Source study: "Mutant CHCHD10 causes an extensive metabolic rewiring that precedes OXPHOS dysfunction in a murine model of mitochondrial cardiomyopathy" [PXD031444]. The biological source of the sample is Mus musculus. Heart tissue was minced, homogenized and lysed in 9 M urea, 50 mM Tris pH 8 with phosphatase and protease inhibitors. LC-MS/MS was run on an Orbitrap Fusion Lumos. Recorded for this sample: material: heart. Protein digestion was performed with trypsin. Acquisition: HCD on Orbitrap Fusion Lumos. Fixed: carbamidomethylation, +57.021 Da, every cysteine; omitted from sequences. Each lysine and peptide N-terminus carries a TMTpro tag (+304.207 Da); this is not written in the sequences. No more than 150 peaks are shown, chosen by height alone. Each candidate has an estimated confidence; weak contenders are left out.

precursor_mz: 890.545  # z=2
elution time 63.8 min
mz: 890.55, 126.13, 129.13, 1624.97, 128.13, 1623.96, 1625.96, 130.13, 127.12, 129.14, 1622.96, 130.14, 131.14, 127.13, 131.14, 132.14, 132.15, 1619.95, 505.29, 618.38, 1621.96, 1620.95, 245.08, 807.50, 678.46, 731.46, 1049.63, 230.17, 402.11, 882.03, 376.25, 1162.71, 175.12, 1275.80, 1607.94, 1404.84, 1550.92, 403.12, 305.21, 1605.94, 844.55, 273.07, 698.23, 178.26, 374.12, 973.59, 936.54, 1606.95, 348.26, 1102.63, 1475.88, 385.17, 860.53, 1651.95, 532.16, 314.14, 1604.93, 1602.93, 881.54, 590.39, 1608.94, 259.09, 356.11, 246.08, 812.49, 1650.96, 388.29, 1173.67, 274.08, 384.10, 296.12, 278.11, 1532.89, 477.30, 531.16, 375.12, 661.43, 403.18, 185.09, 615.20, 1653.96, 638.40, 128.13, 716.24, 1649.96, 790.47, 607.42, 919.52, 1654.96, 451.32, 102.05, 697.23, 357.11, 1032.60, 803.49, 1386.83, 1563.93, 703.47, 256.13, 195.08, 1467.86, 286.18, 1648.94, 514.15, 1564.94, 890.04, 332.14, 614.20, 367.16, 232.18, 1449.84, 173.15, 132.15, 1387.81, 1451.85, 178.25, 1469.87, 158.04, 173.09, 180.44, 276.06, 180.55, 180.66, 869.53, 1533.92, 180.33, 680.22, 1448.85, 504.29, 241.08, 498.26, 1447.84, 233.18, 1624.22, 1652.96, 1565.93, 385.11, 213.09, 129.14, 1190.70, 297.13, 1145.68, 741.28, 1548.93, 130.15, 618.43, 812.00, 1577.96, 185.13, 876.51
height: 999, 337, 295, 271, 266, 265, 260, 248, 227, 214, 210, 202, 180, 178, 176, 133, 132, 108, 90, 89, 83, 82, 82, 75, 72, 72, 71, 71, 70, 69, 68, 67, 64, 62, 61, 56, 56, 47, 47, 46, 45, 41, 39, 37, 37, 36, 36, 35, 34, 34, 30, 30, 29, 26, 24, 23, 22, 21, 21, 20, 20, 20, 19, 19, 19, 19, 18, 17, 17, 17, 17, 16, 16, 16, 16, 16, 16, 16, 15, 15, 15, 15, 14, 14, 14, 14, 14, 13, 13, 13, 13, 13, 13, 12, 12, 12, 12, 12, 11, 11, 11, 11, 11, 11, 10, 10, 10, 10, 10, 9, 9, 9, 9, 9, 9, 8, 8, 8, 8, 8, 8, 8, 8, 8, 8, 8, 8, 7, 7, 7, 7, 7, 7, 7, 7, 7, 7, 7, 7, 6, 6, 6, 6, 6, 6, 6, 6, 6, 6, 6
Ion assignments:
175.12,y1
607.42,y2
678.46,y3
807.50,y4
936.54,y5
1049.63,y6
1162.71,y7
1275.80,y8
638.40,y8 2+
1404.84,y9
376.25,b1
505.29,b2
618.38,b3
731.46,b4
844.55,b5
973.59,b6
1102.63,b7
1173.67,b8
803.49,b9 2+
661.43,y3-NH3
790.47,y4-NH3
919.52,y5-NH3
1032.60,y6-NH3
1145.68,y7-NH3
1386.83,y9-H2O
1387.81,y9-NH3
348.26,a1
477.30,a2
590.39,a3
703.47,a4
881.54,p-H2O 2+
882.03,p-NH3 2+
890.55,p 2+
241.08,internal EE-H2O
259.09,internal EE
102.05,E immonium
305.21,whole tag
126.13,reporter ion
127.12,reporter ion
127.13,reporter ion
128.13,reporter ion
128.13,reporter ion
129.13,reporter ion
129.14,reporter ion
129.14,reporter ion
130.13,reporter ion
130.14,reporter ion
130.15,reporter ion
131.14,reporter ion
131.14,reporter ion
132.14,reporter ion
132.15,reporter ion
132.15,reporter ion
Peptide call: AELLLEEAKR
Chance of being right: 0.99
Also possible: none found
Intensity explained: 63%
Backbone bonds with an ion: 9 of 9
Protein's organism: Mus musculus
Neutral mass: 1779.075 Da